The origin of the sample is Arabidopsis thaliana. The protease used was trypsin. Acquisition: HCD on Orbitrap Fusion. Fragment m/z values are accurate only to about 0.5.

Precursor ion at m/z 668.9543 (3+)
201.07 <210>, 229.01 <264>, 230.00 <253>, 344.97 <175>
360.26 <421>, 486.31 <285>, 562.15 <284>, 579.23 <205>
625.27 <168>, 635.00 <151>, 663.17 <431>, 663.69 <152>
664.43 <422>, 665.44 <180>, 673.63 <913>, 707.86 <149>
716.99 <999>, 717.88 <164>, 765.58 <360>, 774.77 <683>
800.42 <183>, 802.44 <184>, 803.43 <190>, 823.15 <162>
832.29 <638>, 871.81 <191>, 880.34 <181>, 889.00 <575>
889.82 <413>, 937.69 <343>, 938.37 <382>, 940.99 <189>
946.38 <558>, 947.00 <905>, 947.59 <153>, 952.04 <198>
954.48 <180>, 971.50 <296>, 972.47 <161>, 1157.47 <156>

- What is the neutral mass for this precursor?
  2003.841 Da [(m/z − 1.00728) × 3].

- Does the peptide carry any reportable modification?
  None to report.

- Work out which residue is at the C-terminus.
  R (arginine).

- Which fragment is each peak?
  360.26	y3
562.15	y5
800.42	y7
971.50	y9
486.31	y9++
1157.47	y11
579.23	y11++
673.63	y13++
716.99	y14++
774.77	y15++
832.29	y16++
889.00	y17++
946.38	y18++
229.01	b2
765.58	b15++
707.86	y14-H2O++
201.07	a2
972.47	y9 M+1

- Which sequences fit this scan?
  IDNDDSSTADGNHTSDKGR
Confidence: 0.99
Competing matches: n/a

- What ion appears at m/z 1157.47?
  You are looking at y11 at m/z 1157.47, which corresponds to the last 11 residues (ADGNHTSDKGR), charge 1+.

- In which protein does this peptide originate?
  Membrane protein of ER body-like protein (MEBL, Q8LPT3), residues 421 to 439; number of other genes with the same peptide: 2.

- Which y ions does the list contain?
  y3, y5, y7, y9, y11, y13, y14, y15, y16, y17 and y18.